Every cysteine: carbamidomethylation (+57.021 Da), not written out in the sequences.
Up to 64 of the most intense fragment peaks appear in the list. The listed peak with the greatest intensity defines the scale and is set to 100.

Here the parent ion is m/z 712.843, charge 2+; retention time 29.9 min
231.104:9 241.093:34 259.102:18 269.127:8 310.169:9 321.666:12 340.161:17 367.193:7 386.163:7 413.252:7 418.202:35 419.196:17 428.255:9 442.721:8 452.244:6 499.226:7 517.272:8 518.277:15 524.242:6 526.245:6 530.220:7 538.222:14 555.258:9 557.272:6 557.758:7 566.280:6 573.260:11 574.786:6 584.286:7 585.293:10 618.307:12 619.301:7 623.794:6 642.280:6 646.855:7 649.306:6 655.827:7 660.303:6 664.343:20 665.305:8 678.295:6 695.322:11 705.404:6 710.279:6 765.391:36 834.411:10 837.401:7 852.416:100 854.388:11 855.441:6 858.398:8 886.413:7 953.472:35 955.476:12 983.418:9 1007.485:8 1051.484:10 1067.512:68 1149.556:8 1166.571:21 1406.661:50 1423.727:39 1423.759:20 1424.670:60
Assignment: NGSVNTSTFVQDR
Probability correct: 99%
PTMs: none
Formula: C58H93N19O23
Monoisotopic mass: 1423.6692 Da
Organism: Flavobacterium johnsoniae
Precursor neutral mass: 1423.671 Da
Annotation: y7 = 852.42, y9 = 1067.51, parent = 1424.67, y6 = 765.39, y3 = 418.20, y8 = 953.47, b3-H2O = 241.09, y10 = 1166.57, y5 = 664.34, b3 = 259.10, b4-H2O = 340.16, y11-H2O^2 = 618.31, b6 = 573.26, y7-H2O = 834.41, b6-H2O = 555.26, y4 = 517.27, b10 = 1007.49, y10-NH3 = 1149.56, y12^2 = 655.83, b7 = 660.30, b7-H2O = 642.28, y10-H2O^2 = 574.79

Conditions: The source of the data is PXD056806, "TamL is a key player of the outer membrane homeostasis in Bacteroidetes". Organism: Flavobacterium johnsoniae. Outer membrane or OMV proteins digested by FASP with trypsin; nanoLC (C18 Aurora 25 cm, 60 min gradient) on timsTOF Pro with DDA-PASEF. Sample details: medium: CYE medium. Proteolytic enzyme: trypsin. The instrument was timsTOF Pro.